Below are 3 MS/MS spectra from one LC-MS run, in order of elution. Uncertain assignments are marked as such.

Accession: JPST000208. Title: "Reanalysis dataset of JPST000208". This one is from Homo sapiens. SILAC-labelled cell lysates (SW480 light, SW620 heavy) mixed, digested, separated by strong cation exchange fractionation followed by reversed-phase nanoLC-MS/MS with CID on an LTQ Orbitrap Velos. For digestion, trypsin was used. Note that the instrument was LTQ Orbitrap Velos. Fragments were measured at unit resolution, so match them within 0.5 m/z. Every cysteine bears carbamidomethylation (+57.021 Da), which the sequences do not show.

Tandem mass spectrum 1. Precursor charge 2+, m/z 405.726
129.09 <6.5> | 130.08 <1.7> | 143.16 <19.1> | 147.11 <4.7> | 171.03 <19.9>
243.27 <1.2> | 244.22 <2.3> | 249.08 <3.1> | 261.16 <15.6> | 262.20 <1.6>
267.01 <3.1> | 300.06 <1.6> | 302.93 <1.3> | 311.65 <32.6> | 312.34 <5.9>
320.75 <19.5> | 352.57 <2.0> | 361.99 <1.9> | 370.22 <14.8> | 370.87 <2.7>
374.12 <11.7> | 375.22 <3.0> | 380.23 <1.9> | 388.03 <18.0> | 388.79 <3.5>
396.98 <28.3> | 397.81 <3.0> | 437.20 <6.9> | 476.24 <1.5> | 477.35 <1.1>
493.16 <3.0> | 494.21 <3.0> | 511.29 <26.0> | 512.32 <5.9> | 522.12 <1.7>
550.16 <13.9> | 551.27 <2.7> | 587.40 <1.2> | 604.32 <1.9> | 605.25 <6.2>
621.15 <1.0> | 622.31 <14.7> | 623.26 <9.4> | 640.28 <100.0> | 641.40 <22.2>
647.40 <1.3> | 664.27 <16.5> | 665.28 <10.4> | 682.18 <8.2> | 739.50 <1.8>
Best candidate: AVEHINK
Estimated confidence: 0.90
Elemental formula: C35H59N11O11
Matched intensity: 80%
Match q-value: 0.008
Measured neutral mass: 809.437 Da
Order taken from the database: none
Peak annotations: {"129.09": "y1-H2O", "143.16": "a2", "147.11": "y1", "171.03": "b2", "244.22": "y2-NH3", "261.16": "y2", "311.65": "y5-H2O²⁺", "320.75": "y5²⁺", "370.22": "y6²⁺", "374.12": "y3", "375.22": "y3 M+1", "396.98": "p-H2O²⁺", "437.20": "b4", "493.16": "y4-H2O", "494.21": "y4-NH3", "511.29": "y4", "512.32": "y4 M+1", "550.16": "b5", "551.27": "b5 M+1", "622.31": "y5-H2O", "640.28": "y5", "641.40": "y5 M+1", "664.27": "b6"}

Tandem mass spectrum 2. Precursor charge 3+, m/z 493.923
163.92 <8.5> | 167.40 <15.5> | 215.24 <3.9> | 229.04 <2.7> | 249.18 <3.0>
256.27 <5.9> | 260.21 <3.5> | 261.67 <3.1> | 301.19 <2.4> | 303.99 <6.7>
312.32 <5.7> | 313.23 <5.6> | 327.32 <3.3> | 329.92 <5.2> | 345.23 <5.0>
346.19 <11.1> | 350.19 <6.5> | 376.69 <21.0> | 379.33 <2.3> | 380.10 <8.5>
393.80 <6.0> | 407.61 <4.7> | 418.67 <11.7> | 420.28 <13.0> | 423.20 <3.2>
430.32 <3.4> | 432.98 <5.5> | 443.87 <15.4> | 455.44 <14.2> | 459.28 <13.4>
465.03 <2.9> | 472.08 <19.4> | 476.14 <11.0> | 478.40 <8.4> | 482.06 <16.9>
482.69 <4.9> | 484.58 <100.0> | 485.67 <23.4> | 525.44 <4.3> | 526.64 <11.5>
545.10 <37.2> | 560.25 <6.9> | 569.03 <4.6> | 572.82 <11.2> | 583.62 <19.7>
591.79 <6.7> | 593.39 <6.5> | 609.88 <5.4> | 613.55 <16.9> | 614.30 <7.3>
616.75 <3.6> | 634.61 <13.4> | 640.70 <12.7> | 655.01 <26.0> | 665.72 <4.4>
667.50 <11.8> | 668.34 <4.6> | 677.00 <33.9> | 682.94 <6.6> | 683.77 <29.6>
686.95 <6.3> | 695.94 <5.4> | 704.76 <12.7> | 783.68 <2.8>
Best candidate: no reliable match
Measured neutral mass: 1478.747 Da

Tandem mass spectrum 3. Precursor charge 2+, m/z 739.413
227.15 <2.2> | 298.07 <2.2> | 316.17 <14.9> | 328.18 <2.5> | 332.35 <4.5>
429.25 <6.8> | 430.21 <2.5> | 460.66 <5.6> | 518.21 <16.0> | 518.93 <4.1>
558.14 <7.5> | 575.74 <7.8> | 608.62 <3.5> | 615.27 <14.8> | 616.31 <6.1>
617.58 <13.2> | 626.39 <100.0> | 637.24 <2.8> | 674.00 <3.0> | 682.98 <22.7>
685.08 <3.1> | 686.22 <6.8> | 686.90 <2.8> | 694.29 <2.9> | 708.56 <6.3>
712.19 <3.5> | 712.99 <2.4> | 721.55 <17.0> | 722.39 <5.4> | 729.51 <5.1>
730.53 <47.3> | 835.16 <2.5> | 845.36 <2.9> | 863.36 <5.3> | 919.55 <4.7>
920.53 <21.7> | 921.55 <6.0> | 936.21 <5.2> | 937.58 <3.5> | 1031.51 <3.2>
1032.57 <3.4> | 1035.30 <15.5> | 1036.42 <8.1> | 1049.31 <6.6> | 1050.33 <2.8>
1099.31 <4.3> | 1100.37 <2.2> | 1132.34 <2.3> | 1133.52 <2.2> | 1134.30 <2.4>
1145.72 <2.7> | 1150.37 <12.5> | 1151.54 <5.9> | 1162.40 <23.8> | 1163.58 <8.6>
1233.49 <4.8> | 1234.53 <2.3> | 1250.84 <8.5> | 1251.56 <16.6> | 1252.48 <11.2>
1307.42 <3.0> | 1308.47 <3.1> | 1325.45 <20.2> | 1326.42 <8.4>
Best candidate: unidentified
Measured neutral mass: 1476.811 Da